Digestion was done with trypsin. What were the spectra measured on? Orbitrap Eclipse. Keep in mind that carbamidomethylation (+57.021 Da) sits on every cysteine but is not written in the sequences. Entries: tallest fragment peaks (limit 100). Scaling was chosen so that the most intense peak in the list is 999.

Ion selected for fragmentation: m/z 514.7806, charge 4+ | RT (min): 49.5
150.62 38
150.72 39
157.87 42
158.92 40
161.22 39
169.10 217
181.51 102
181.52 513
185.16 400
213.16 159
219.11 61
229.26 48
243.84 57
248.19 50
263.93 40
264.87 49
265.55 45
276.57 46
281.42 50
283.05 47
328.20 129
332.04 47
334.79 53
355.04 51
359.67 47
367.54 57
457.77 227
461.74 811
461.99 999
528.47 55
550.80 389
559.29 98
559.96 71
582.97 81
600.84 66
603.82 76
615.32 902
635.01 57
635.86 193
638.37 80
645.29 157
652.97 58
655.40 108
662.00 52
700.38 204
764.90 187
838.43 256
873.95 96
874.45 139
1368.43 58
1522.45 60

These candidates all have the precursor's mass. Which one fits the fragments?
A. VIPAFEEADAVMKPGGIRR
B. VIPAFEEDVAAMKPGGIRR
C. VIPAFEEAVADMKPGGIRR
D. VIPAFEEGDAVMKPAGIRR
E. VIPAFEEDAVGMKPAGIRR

VIPAFEEAVADMKPGGIRR, choice C.

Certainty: confident
Identified fragments:
- y17^4+ iso1, 461.99
- y17^3+, 615.32
- y17^4+, 461.74
- a2, 185.16
- y10^2+, 550.80
- y15^2+, 838.43
- y8^2+, 457.77
- PA internal, 169.10
- y13^2+, 700.38
- y12^2+, 635.86
- y14^2+, 764.90
- b2, 213.16
- PAFEEA internal, 645.29
- y16^2+ iso1, 874.45
- y6^2+, 328.20
- y6, 655.40
- y15^3+, 559.29
- y16^2+, 873.95
- y16^3+, 582.97
- y6-NH3, 638.37
- AF internal, 219.11
- y10^3+, 367.54